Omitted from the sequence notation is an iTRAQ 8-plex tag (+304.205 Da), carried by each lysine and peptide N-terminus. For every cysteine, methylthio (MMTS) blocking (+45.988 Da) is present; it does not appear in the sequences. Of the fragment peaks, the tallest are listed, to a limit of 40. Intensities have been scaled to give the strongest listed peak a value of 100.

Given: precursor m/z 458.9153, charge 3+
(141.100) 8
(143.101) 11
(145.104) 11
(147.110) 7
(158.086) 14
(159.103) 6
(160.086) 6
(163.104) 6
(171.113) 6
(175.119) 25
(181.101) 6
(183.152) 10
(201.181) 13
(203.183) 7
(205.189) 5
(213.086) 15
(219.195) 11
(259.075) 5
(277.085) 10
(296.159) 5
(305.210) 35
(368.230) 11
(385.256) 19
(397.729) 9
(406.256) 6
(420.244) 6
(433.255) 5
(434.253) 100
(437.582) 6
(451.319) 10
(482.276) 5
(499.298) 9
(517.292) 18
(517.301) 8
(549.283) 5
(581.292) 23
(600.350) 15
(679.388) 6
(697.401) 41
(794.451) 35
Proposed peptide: EM[Oxidation]PPTNPIR
Posterior probability: 99%
Modifications: oxidation on M2; Calculated monoisotopic mass: 1373.7280 Da; Mass error: -2.8 ppm; Intensity explained: 66%; Bonds covered: 7 of 8; Protein match: 14-3-3 protein sigma (SFN, P31947); Location: 161-169; Organism: Homo sapiens; Precursor neutral mass: 1373.724 Da; Order taken from the database: P7-I8
Fragment annotation:
175.119,y1
385.256,y3
499.298,y4
600.350,y5
697.401,y6
794.451,y7
397.729,y7++
434.253,b1
581.292,b2
368.230,y3-NH3
482.276,y4-NH3
679.388,y6-H2O
517.292,b2-CH4SO
406.256,a1
437.582,precursor-CH4SO+++
296.159,int. PPT
305.210,cleaved tag

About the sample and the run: The biological material was derived from Homo sapiens. Recorded for this sample: strain: Calu-3; material: cells. The peptides come from proteins digested with trypsin. Mass spectrometer used: TripleTOF 5600.